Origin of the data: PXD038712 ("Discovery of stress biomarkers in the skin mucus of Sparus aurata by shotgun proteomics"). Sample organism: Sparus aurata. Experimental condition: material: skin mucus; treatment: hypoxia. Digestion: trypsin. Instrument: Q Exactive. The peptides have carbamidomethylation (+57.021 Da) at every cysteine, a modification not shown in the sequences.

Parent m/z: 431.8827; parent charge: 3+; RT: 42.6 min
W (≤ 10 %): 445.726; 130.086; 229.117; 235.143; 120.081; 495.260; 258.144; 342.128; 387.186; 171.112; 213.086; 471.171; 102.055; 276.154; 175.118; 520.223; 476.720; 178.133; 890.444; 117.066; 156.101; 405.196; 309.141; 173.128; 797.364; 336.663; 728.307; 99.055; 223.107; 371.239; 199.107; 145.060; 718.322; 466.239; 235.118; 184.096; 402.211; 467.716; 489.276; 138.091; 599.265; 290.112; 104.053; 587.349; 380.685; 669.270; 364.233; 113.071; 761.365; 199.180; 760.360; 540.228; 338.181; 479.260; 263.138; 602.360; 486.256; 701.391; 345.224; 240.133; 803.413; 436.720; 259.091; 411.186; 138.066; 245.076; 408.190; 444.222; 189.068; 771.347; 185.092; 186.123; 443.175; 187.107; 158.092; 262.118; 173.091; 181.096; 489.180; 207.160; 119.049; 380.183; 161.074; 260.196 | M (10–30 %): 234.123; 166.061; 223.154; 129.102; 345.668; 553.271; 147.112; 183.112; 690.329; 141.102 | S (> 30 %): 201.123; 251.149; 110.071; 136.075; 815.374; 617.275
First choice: DLLHPTPDEEK - very strong
Precursor error: +1.1 ppm; Explained intensity: 45%; Bonds covered: 9 of 10; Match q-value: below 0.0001; Species: Sparus aurata; Observed mass: 1292.626 Da
Peak labels: Imm-E at 102.055; Imm-H at 110.071; y1-H2O+ at 129.102; y1-NH3+ at 130.086; y1+ at 147.112; a2+ at 201.123; b2+ at 229.117; b4++ at 240.133; y2-H2O+ at 258.144; y2+ at 276.154; y5++ at 309.141; internal PDE at 342.128; internal LLH at 364.233; y3-H2O+ at 387.186; y3+ at 405.196; y7++ at 408.190; internal PTPD at 411.186; internal TPDE at 443.175; y8-H2O++ at 467.716; internal PDEE at 471.171; y8++ at 476.720; b4+ at 479.260; y4+ at 520.223; internal PTPDE at 540.228; y5-H2O+ at 599.265; y5+ at 617.275; internal PTPDEE at 669.270; y6+ at 718.322; y7-H2O+ at 797.364; y7+ at 815.374